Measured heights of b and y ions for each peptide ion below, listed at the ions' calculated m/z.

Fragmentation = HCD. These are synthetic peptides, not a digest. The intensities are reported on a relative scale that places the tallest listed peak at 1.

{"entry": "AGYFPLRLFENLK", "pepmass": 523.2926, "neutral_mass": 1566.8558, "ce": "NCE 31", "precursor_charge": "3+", "ions": [[129.066, 0.08, "b2"], [147.113, 0.08, "y1"], [260.197, 0.04, "y2"], [292.129, 0.12, "b3"], [374.240, 0.03, "y3"], [503.282, 0.02, "y4"], [516.814, 0.02, "y8++"], [565.340, 1.00, "y9++"], [638.874, 0.59, "y10++"], [720.406, 0.24, "y11++"], [748.917, 0.39, "y12++"], [763.435, 0.01, "y6"], [1129.673, 0.03, "y9"]]}

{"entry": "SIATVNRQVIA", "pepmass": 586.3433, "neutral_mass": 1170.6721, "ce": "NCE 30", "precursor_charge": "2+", "ions": [[201.123, 1.00, "b2"], [203.139, 0.50, "y2"], [272.160, 0.28, "b3"], [302.207, 0.02, "y3"], [371.714, 0.06, "b7++"], [373.208, 0.12, "b4"], [435.743, 0.29, "b8++"], [472.277, 0.02, "b5"], [485.277, 0.20, "b9++"], [700.410, 0.39, "y6"], [742.421, 0.11, "b7"], [799.478, 0.28, "y7"], [870.479, 0.35, "b8"], [900.526, 0.43, "y8"], [969.548, 0.83, "b9"], [971.563, 0.94, "y9"]]}

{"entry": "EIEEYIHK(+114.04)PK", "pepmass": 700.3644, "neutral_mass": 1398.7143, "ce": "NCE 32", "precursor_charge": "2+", "ions": [[147.113, 0.09, "y1"], [243.134, 0.48, "b2"], [244.166, 0.82, "y2"], [372.177, 0.24, "b3"], [450.259, 0.11, "y6++"], [486.303, 1.00, "y3"], [501.219, 0.22, "b4"], [514.780, 0.21, "y7++"], [579.301, 0.44, "y8++"], [623.362, 0.98, "y4"], [635.843, 0.21, "y9++"], [664.282, 0.18, "b5"], [736.446, 0.64, "y5"], [777.367, 0.04, "b6"], [899.510, 0.82, "y6"], [914.425, 0.58, "b7"], [1028.552, 0.60, "y7"], [1156.563, 0.18, "b8"], [1157.595, 1.00, "y8"]]}

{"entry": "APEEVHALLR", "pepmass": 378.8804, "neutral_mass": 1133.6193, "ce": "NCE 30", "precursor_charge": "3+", "ions": [[169.097, 0.08, "b2"], [175.119, 0.27, "y1"], [288.203, 0.17, "y2"], [305.195, 0.65, "y5++"], [332.158, 0.09, "b6++"], [354.729, 0.22, "y6++"], [401.287, 0.41, "y3"], [419.251, 0.09, "y7++"], [472.324, 1.00, "y4"], [483.772, 0.41, "y8++"], [532.298, 0.24, "y9++"], [609.383, 0.66, "y5"], [663.310, 0.01, "b6"], [708.452, 0.24, "y6"], [837.494, 0.24, "y7"], [966.537, 0.17, "y8"]]}

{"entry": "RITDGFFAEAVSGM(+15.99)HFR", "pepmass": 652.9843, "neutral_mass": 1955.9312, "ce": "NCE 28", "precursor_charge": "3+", "ions": [[175.119, 0.09, "y1"], [322.187, 0.09, "y2"], [332.155, 0.04, "y5++"], [375.671, 0.22, "y6++"], [419.216, 0.26, "b7++"], [425.205, 0.15, "y7++"], [454.735, 0.37, "b8++"], [459.246, 0.09, "y3"], [460.724, 0.20, "y8++"], [486.267, 0.13, "b4"], [519.256, 0.41, "b9++"], [525.245, 0.09, "y9++"], [543.289, 0.09, "b5"], [554.775, 0.24, "b10++"], [560.764, 0.07, "y10++"], [604.309, 0.07, "b11++"], [606.282, 0.04, "y4"], [634.298, 0.07, "y11++"], [647.825, 0.04, "b12++"], [663.303, 0.33, "y5"], [690.357, 0.70, "b6"], [736.343, 0.04, "y13++"], [750.335, 1.00, "y6"], [818.383, 0.04, "b15++"], [837.425, 0.61, "b7"], [849.404, 0.43, "y7"], [908.462, 0.39, "b8"], [920.441, 0.33, "y8"], [1037.505, 0.35, "b9"], [1049.483, 0.20, "y9"], [1108.542, 0.46, "b10"], [1120.520, 0.09, "y10"], [1207.611, 0.11, "b11"]]}

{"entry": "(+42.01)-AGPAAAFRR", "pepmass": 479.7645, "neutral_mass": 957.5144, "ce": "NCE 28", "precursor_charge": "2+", "ions": [[171.076, 0.05, "b2"], [175.119, 0.58, "y1"], [268.129, 0.37, "b3"], [275.166, 0.05, "y4++"], [310.685, 0.08, "y5++"], [331.220, 0.03, "y2"], [339.166, 0.46, "b4"], [394.730, 0.59, "y7++"], [410.203, 0.23, "b5"], [423.241, 1.00, "y8++"], [478.288, 0.11, "y3"], [481.241, 0.10, "b6"], [549.326, 0.20, "y4"], [620.363, 0.17, "y5"], [691.400, 0.08, "y6"], [784.410, 0.33, "b8"], [788.453, 0.02, "y7"], [845.474, 0.03, "y8"]]}

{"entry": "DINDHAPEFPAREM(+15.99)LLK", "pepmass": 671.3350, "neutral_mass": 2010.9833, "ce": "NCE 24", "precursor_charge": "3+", "ions": [[147.113, 0.33, "y1"], [560.813, 1.00, "y9++"], [673.860, 1.00, "y11++"], [709.379, 0.67, "y12++"], [777.909, 0.33, "y13++"], [876.904, 0.33, "b15++"], [933.446, 0.33, "b16++"]]}

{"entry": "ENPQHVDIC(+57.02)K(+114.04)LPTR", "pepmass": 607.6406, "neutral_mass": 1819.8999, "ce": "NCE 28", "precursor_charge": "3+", "ions": [[175.119, 0.06, "y1"], [244.093, 0.15, "b2"], [364.724, 0.02, "y5++"], [373.219, 0.64, "y3"], [444.740, 0.14, "y6++"], [486.303, 0.30, "y4"], [501.282, 0.10, "y7++"], [558.795, 0.02, "y8++"], [606.263, 0.03, "b5"], [668.309, 0.04, "b10++"], [676.859, 0.19, "y10++"], [724.851, 0.02, "b11++"], [728.441, 0.19, "y5"], [740.888, 0.03, "y11++"], [789.414, 1.00, "y12++"], [820.358, 0.06, "b7"], [846.436, 0.05, "y13++"], [888.472, 0.16, "y6"], [933.442, 0.07, "b8"], [1001.556, 0.05, "y7"], [1093.473, 0.07, "b9"], [1116.583, 0.07, "y8"], [1215.651, 0.04, "y9"], [1352.710, 0.03, "y10"]]}